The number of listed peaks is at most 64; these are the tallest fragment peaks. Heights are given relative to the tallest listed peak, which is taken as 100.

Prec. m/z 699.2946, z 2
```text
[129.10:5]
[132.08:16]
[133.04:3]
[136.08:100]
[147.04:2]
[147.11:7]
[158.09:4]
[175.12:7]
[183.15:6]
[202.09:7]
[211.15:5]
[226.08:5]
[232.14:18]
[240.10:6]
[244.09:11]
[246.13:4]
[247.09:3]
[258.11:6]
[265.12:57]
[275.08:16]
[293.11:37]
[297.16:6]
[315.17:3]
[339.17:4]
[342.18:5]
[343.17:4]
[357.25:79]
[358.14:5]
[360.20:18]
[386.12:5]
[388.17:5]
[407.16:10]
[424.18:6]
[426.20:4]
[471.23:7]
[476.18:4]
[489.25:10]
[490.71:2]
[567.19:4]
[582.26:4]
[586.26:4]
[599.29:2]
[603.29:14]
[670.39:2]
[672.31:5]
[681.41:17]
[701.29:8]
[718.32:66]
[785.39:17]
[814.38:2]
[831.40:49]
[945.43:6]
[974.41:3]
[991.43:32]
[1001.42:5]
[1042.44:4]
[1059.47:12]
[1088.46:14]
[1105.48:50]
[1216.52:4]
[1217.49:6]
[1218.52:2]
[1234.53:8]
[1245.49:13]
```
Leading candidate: YENC[+57.0215]LS[+27.9949]NEQGR
Reliability: good, 90%
Elemental formula: C55H84N18O23S; Monoisotopic mass: 1396.5677 Da; Intensity explained: 69%; Bonds covered: 10 of 10; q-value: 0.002; Order not shown by the fragments: none
Peak identities:
136.08 imm. Y
718.32 y6
265.12 a2
1105.48 y9
831.40 y7
293.11 b2
991.43 y8
232.14 y2
360.20 y3
275.08 internal-NC[+57.0215]
603.29 y5
1088.46 y9-NH3
244.09 internal-EN
489.25 y4
407.16 b3
1234.53 y10
701.29 y6-NH3
175.12 y1
471.23 y4-H2O
258.11 internal-EQ
1217.49 y10-NH3
240.10 internal-EQ-H2O
388.17 internal-NC[+57.0215]L
226.08 internal-EN-H2O
343.17 y3-NH3
567.19 b4
586.26 y5-NH3
158.09 y1-NH3
974.41 y8-NH3
133.04 imm. C(cam)
247.09 internal-NC[+57.0215]-CO
814.38 y7-NH3

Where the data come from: The biological source of the sample is Arabidopsis thaliana. Conditions of this sample: strain: Col-0; genotype: wild type; material: seedlings (cotyledons); treatment: lincomycin; time: 6 days after sowing; extract: soluble protein fraction. Proteins were digested with trypsin. MS instrument: Q Exactive.